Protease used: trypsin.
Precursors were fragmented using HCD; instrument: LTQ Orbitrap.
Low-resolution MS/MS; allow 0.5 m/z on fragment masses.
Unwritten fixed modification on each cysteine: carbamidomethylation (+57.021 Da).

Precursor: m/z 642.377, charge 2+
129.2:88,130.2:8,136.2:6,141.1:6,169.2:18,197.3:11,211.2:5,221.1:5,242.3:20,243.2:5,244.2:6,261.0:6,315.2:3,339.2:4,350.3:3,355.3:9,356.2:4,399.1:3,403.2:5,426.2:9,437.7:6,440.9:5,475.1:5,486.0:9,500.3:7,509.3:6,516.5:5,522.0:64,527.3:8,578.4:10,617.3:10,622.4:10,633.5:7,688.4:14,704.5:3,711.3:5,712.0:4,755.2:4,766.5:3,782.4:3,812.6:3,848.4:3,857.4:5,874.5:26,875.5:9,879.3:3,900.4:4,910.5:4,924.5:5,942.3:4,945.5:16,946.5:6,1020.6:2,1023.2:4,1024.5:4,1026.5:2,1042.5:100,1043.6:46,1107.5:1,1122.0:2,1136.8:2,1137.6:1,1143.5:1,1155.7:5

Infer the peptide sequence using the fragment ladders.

Precursor: m/z 642.377; charge: 2+; neutral mass: 1282.739 Da.

The y series goes from the C-terminus, and its starting value is water plus a proton (19.018):
y2 261.0: +242.0 = a gap consistent with E + L/I, or K/Q + N
y4 403.2: +142.2 = perhaps A + A
y5 516.5: +113.3 = L/I
y6 617.3: +100.8 = T
y7 688.4: +71.1 = A
y8 874.5: +186.1 = W
y9 945.5: +71.0 = A
y10 1042.5: +97.0 = P
y11 1155.7: +113.2 = L/I
From the end of the y ladder to the whole peptide (MH+): 128.0 = K/Q

b series read N-terminus first; origin at a proton (1.007):
b2 242.3: +241.3 = a gap consistent with K/Q + L/I
b3 339.2: +96.9 = P

Result: (K/Q)LPAWATL<gap 142.2><gap 242.0>, incomplete where a mass is shown. Each L may be isoleucine.

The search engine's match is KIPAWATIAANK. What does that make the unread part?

- AA: calculated 142.074, observed 142.2
- NK: calculated 242.138, observed 242.0
Peptide mass: 1282.740 Da (calculated).

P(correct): 99%
Annotated peaks: 1042.5 (y10); 129.2 (y1-18); 522.0 (y10^2+); 1043.6 (y10 M+1); 874.5 (y8); 242.3 (b2); 945.5 (y9); 688.4 (y7); 578.4 (b5-18); 617.3 (y6); 875.5 (y8 M+1); 633.5 (p-18^2+); 261.0 (y2); 244.2 (y2-17); 946.5 (y9 M+1); 516.5 (y5); 924.5 (a9); 403.2 (y4); 1155.7 (y11); 857.4 (y8-17); 1024.5 (y10-18); 339.2 (b3); 315.2 (y3-17)